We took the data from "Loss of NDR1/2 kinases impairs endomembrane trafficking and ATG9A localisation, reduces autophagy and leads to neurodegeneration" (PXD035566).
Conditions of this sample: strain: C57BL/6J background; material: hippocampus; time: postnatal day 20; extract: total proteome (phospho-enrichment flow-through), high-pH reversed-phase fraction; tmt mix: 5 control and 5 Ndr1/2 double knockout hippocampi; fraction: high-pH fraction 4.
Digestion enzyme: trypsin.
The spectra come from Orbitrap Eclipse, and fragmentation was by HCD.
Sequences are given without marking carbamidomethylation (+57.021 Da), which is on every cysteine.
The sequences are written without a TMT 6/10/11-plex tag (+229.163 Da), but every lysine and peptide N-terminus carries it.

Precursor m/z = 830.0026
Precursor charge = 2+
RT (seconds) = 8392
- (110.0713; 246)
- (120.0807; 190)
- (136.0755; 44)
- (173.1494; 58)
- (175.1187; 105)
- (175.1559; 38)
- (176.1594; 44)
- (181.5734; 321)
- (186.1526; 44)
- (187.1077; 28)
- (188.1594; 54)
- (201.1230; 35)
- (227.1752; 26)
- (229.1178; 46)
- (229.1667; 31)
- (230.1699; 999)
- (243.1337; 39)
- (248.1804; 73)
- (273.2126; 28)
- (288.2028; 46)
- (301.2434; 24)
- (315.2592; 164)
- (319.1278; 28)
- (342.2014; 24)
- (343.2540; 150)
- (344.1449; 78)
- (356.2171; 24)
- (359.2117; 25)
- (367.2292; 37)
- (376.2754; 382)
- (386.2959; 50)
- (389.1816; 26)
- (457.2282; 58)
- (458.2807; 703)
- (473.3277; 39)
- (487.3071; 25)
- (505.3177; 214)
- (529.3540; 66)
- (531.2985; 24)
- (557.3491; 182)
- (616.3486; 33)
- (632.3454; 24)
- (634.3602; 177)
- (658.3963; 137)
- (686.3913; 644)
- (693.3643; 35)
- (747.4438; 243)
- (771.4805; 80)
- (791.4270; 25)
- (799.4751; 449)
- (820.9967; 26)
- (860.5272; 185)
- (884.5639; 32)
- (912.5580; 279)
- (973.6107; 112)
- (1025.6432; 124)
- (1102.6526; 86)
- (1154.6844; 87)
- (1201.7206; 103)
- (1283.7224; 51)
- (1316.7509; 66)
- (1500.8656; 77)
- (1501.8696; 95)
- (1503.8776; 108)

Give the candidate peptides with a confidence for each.
* LDVEIILEEK - firm, 99%

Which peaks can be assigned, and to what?
201.1230 -> int. VE-CO; 227.1752 -> int. II; 229.1178 -> int. VE; 230.1699 -> intact tag; 243.1337 -> int. EI; 315.2592 -> a1; 342.2014 -> int. VEI; 343.2540 -> b1; 344.1449 -> int. DVE; 356.2171 -> int. EII; 376.2754 -> y1; 457.2282 -> int. DVEI; 458.2807 -> b2; 487.3071 -> y6++; 505.3177 -> y2; 529.3540 -> a3; 557.3491 -> b3; 616.3486 -> y3-H2O; 634.3602 -> y3; 658.3963 -> a4; 686.3913 -> b4; 747.4438 -> y4; 771.4805 -> a5; 799.4751 -> b5; 820.9967 -> p-H2O++; 860.5272 -> y5; 884.5639 -> a6; 912.5580 -> b6; 973.6107 -> y6; 1025.6432 -> b7; 1102.6526 -> y7; 1154.6844 -> b8; 1201.7206 -> y8; 1283.7224 -> b9; 1316.7509 -> y9